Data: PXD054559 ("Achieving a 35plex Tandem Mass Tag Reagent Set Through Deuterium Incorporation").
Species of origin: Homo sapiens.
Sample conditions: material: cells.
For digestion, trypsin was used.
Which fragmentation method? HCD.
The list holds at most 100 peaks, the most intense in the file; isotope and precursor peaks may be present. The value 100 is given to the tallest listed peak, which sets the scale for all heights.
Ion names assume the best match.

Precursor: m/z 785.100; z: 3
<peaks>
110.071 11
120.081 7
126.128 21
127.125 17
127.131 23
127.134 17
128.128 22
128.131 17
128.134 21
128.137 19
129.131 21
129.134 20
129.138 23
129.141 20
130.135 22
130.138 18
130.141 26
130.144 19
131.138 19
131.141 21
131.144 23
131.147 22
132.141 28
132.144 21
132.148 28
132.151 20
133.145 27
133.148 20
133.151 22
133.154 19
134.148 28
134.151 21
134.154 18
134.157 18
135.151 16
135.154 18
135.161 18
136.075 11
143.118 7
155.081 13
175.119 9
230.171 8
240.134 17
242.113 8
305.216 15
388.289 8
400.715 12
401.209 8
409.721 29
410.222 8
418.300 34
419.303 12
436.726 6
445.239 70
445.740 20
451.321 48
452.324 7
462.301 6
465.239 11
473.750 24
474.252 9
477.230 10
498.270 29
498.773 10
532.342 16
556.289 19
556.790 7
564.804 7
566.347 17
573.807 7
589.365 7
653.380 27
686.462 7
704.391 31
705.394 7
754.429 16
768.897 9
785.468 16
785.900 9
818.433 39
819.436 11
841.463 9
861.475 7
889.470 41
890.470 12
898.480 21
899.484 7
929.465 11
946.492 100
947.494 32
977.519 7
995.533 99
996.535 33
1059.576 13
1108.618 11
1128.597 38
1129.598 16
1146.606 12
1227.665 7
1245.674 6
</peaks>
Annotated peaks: 451.32 -> y1 +K(tmtpro); 566.35 -> y2 +D; 653.38 -> y3 +S; 754.43 -> y4 +T; 841.46 -> y5 +S; 898.48 -> y6 +G; 995.53 -> y7 +P; 498.27 -> y7²⁺; 1108.62 -> y8 +L; 418.30 -> b1 +(tmtpro)-L; 532.34 -> b2 +N; 589.37 -> b3 +G; 704.39 -> b4 +D; 818.43 -> b5 +N; 889.47 -> b6 +A; 946.49 -> b7 +G; 1059.58 -> b8 +I; 1146.61 -> b9 +S; 1245.67 -> b10 +V; 977.52 -> y7-H2O; 929.47 -> b7-NH3; 1128.60 -> b9-H2O; 1227.67 -> b10-H2O; 861.48 -> a6; 155.08 -> int(PG); 242.11 -> int(PGS); 305.22 -> intact tag; 126.13 -> reporter ion; 127.13 -> reporter ion; 127.13 -> reporter ion; 127.13 -> reporter ion; 128.13 -> reporter ion; 128.13 -> reporter ion; 128.13 -> reporter ion; 128.14 -> reporter ion; 129.13 -> reporter ion; 129.13 -> reporter ion; 129.14 -> reporter ion; 129.14 -> reporter ion; 130.14 -> reporter ion; 130.14 -> reporter ion; 130.14 -> reporter ion; 130.14 -> reporter ion; 131.14 -> reporter ion; 131.14 -> reporter ion; 131.14 -> reporter ion; 131.15 -> reporter ion; 132.14 -> reporter ion; 132.14 -> reporter ion; 132.15 -> reporter ion; 132.15 -> reporter ion; 133.15 -> reporter ion; 133.15 -> reporter ion; 133.15 -> reporter ion; 133.15 -> reporter ion; 134.15 -> reporter ion; 134.15 -> reporter ion; 134.15 -> reporter ion; 134.16 -> reporter ion; 135.15 -> reporter ion; 135.15 -> reporter ion; 135.16 -> reporter ion; 419.30 -> b1+i; 452.32 -> y1+i; 498.77 -> y7²⁺+i; 705.39 -> b4+i; 819.44 -> b5+i; 890.47 -> b6+i; 899.48 -> y6+i; 947.49 -> b7+i; 996.54 -> y7+i; 1129.60 -> b9-H2O+i
Assignment: (tmtpro)-LNGDNAGISVLPGSTSDK(tmtpro)
Estimated probability: 99%
PTMs: a TMTpro tag on the N-terminus and a TMTpro tag on K18
Molecular formula: C88[13C]14H171N23[15N]4O35
Calculated monoisotopic mass: 2352.2782 Da
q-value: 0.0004
Protein match: WD repeat and FYVE domain-containing protein 3 (WDFY3, Q8IZQ1)
Location: 2982-2999
Precursor neutral mass: 2352.278 Da